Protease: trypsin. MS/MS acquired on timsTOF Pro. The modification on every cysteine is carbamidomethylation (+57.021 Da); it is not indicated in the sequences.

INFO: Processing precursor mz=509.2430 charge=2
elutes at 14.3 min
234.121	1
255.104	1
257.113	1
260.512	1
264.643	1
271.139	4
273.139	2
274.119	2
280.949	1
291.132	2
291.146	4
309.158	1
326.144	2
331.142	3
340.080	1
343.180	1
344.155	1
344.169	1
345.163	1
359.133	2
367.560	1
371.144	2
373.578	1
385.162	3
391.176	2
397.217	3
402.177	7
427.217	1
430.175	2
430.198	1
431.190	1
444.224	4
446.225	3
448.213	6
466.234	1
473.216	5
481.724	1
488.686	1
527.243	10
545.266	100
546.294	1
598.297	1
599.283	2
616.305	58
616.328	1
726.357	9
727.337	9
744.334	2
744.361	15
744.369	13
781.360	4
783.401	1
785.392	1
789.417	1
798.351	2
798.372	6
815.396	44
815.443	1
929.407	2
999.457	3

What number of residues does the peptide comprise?
10 amino acid residues.

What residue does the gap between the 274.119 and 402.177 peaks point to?
Observed difference: 128.058. Matching residue: glutamine (Q). Residue mass: 128.059.

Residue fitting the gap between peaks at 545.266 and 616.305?
The observed gap, 71.039, agrees with the residue mass of alanine (A), 71.037.

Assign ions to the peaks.
- 448.213: y_4
- 545.266: y_5 +P
- 273.139: y_5 2+
- 616.305: y_6 +A
- 744.361: y_7 +Q
- 815.396: y_8 +A
- 274.119: b_3 +AMA
- 402.177: b_4 +Q
- 473.216: b_5 +A
- 344.155: y_3-NH3
- 430.198: y_4-H2O
- 431.190: y_4-NH3
- 598.297: y_6-H2O
- 726.357: y_7-H2O
- 727.337: y_7-NH3
- 798.372: y_8-NH3
- 929.407: y_9-NH3
- 271.139: AQA internal
- 331.142: MAQ internal

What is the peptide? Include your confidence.
AMAQAPSGER 0.99

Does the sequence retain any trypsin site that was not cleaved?
No.